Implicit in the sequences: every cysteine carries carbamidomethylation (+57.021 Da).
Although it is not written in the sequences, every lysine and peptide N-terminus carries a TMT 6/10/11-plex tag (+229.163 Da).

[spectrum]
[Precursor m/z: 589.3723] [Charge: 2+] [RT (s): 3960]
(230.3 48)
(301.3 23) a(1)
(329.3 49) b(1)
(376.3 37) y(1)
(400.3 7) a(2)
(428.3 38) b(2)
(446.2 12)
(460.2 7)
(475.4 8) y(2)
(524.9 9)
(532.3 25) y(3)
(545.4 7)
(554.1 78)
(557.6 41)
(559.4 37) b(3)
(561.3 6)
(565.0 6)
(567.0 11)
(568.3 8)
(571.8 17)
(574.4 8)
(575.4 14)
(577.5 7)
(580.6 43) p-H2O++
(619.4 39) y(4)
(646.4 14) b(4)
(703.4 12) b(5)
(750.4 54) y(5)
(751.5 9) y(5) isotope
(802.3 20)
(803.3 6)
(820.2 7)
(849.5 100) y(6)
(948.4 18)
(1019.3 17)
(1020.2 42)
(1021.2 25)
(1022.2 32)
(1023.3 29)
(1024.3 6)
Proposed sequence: VVMSGVK, 0.99
Mods: only the fixed ones; Elemental formula: C47[13C]8H98N10[15N]2O13S; Bonds covered: 6 of 6; Organism: Homo sapiens; Residues whose order the peaks leave open: none

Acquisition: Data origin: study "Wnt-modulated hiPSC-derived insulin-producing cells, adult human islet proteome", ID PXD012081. The sample material stems from Homo sapiens. The sample: run type: fraction series; material: hiPSC-derived pancreatic endocrine cells and adult pancreatic islets (mixed in TMT pool); extract: basic pH reversed-phase peptide fraction. Enzyme used for proteolysis: trypsin. MS2 spectra: CID, acquired on Orbitrap Fusion. Low-resolution MS/MS; allow 0.5 m/z on fragment masses.